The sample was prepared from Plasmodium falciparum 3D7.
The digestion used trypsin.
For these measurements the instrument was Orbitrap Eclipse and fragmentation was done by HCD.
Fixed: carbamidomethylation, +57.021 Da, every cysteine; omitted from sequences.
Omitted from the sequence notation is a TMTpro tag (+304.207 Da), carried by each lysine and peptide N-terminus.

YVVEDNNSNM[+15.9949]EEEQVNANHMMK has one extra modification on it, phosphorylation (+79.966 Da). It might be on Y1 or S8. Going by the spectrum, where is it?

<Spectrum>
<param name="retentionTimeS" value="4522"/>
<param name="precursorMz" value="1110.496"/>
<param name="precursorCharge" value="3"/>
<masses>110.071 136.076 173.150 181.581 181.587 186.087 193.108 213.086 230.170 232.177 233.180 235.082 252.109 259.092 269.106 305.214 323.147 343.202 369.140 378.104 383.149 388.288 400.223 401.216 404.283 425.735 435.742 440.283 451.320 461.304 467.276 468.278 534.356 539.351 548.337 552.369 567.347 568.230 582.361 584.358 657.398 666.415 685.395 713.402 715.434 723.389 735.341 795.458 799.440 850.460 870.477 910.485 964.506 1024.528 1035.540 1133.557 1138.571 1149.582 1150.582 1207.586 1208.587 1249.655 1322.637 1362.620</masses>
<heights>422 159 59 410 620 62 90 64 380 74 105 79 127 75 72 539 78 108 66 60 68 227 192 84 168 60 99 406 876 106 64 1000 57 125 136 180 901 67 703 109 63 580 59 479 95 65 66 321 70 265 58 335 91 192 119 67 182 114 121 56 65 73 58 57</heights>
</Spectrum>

The evidence from b1+ at 468.278, b2+ at 567.347 and b3+ at 666.415 fits S8 and not Y1. The modified residue is S8: YVVEDNNS[+79.9663]NM[+15.9949]EEEQVNANHMMK.

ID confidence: 0.99
Assigned peaks: 468.278 is b1+, 567.347 is b2+, 451.320 is y1+, 582.361 is y2+, 666.415 is b3+, 305.214 is whole tag, 713.402 is y3+, 110.071 is H immonium, 440.283 is a1+, 910.485 is b5+, 795.458 is b4+, 850.460 is y4+, 1024.528 is b6+, 1138.571 is b7+, 136.076 is Y immonium, 252.109 is internal NH, 539.351 is a2+, 1150.582 is y7+ isotope, 1035.540 is y6+, 1149.582 is y7+, 964.506 is y5+, 323.147 is internal ANH, 259.092 is internal EE, 269.106 is internal HM, 383.149 is internal NHM, 1208.587 is b8-H3PO4+ isotope, 186.087 is internal NA, 425.735 is y4++, 1207.586 is b8-H3PO4+